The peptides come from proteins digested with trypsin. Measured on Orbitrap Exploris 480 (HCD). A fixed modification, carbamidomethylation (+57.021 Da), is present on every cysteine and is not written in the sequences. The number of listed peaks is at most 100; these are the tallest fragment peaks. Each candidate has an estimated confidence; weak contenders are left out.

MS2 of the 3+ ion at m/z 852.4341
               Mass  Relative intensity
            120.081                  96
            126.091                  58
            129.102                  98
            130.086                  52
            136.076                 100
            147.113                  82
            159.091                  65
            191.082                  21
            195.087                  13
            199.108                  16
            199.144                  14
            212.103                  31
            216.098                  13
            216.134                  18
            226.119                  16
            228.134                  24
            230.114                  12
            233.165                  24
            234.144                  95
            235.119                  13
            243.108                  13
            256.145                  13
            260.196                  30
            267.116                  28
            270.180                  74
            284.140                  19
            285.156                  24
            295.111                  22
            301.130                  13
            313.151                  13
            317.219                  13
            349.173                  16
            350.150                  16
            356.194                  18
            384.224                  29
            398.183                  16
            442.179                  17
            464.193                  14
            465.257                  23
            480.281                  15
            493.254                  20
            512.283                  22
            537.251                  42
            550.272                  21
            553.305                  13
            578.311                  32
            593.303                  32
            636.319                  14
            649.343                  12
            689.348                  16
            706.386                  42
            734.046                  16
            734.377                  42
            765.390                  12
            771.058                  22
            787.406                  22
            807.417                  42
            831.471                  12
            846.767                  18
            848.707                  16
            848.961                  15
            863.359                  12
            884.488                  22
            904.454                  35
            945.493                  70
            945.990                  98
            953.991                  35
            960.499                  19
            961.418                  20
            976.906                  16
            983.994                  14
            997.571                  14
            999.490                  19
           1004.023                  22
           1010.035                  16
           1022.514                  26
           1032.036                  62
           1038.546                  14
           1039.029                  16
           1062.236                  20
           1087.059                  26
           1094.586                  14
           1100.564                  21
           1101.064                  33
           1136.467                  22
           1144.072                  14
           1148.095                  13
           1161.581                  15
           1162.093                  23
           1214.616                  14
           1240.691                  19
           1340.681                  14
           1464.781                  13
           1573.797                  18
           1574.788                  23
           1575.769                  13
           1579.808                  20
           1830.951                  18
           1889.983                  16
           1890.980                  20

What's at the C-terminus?
That is lysine (K).

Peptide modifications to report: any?
Modifications to report: none.

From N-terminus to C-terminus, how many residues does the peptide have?
22 residues in total.

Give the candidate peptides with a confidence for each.
1. LNQHGVVSFPFFRNYLVSTDSK (90%)

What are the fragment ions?
136.076 [imm Y] | 129.102 [y1-H2O+] | 120.081 [imm F] | 234.144 [y2+] | 147.113 [y1+] | 1032.036 [y18++] | 130.086 [y1-NH3+] | 734.377 [y19+++ M+1] | 537.251 [y5+] | 953.991 [y16++] | 904.454 [y15++] | 1101.064 [y19++ M+1] | 228.134 [b2+] | 1574.788 [y13+ M+1] | 465.257 [a4+] | 1162.093 [b20++ M+1] | 787.406 [y13++] | 550.272 [b5+] | 1100.564 [y19++] | 493.254 [b4+] | 960.499 [b16++] | 1573.797 [y13+] | 846.767 [prec-NH3+++] | 216.134 [y2-H2O+] | 356.194 [b3+] | 734.046 [y19+++] | 1010.035 [b17++] | 349.173 [y3+] | 1161.581 [b20++] | 636.319 [y6+] | 649.343 [b6+]